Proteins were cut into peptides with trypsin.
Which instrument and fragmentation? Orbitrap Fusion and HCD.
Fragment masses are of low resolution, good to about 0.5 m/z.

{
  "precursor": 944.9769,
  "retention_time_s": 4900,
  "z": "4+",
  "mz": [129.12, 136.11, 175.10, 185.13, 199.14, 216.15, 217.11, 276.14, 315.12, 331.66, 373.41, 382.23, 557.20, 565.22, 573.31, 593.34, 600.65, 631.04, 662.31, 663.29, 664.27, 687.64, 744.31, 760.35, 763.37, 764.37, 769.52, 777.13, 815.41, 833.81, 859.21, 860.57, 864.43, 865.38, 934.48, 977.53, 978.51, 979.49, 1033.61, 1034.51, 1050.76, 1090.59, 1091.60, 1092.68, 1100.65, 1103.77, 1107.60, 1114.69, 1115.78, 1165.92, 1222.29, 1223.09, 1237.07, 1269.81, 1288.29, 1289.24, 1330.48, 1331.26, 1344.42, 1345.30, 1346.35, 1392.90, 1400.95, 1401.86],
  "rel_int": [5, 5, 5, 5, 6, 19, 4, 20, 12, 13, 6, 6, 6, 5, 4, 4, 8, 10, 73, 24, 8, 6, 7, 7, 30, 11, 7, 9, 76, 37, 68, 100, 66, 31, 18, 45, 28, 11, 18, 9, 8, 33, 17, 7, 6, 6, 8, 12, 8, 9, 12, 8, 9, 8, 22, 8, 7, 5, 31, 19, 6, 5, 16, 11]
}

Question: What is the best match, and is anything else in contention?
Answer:
1) SQVIEKFEALDIEKAEHMETNMLILTTPSSDTR - 0.99

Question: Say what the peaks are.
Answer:
y1: 175.10
b2-NH3: 199.14
b2: 216.15
y2: 276.14
b3: 315.12
y6^2: 331.66
y7^2: 382.23
b5: 557.20
y5: 565.22
b10^2: 573.31
b11^2: 631.04
y6: 662.31
y6 iso1: 663.29
y7: 763.37
y7 iso1: 764.37
b20^3: 777.13
b21^3 or b7-NH3: 815.41
b22^3: 859.21
y8: 864.43
y8 iso1: 865.38
b24^3: 934.48
y9: 977.53
y9 iso1: 978.51
y10: 1090.59
y10 iso1: 1091.60
b19^2: 1114.69
b21^2: 1222.29
b23^2: 1344.42
b24^2: 1400.95

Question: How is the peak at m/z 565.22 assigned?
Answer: The ion observed at m/z 565.22 is y5. It represents the last 5 residues (SSDTR), charge 1+.